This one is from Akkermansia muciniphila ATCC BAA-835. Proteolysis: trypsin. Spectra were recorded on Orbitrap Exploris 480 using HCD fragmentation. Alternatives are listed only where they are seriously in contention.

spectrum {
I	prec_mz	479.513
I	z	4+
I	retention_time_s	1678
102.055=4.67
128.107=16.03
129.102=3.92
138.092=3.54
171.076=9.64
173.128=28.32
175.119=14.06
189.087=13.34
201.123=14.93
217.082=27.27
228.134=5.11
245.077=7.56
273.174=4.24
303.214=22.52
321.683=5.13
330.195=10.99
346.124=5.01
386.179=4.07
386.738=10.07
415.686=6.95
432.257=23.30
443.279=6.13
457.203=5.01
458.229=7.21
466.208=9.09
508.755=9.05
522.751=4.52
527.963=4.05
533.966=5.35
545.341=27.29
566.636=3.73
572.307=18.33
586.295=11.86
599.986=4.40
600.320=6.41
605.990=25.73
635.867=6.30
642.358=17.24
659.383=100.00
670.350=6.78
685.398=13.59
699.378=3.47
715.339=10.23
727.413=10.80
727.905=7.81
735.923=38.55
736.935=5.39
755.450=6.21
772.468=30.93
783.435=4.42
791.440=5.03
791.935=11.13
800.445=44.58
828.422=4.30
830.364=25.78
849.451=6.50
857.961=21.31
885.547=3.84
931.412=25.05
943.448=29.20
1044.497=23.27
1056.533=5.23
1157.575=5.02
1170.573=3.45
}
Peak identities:
659.383 y5
800.445 y13++
735.923 y12++
772.468 y6
173.128 a2
545.341 y4
217.082 int(TD)
605.990 y15+++
432.257 y3
303.214 y2
857.961 y14++
572.307 y14+++
642.358 y5-NH3
201.123 b2
175.119 y1
685.398 y11++
189.087 int(TD-CO)
791.935 y13-NH3++
330.195 y5++
727.413 y12-NH3++
386.738 y6++
245.077 int(DE)
458.229 b8++
849.451 y14-NH3++
635.867 y10++
443.279 y7++
533.966 y13+++
321.683 y5-NH3++
228.134 int(IN)
791.440 y13-H2O++
346.124 int(TDE)
102.055 imm E
273.174 y4++
386.179 int(RND)
885.547 y7
Interpretation: VTDETVRNDLINLEKR
Est. probability: 99%
Theoretical neutral mass: 1914.0171 Da
Share of listed intensity explained: 69%
Protein match: Transcriptional regulator, DeoR family (Amuc_0468, B2UNT6)
Position in protein: 32-47
Precursor neutral mass: 1914.023 Da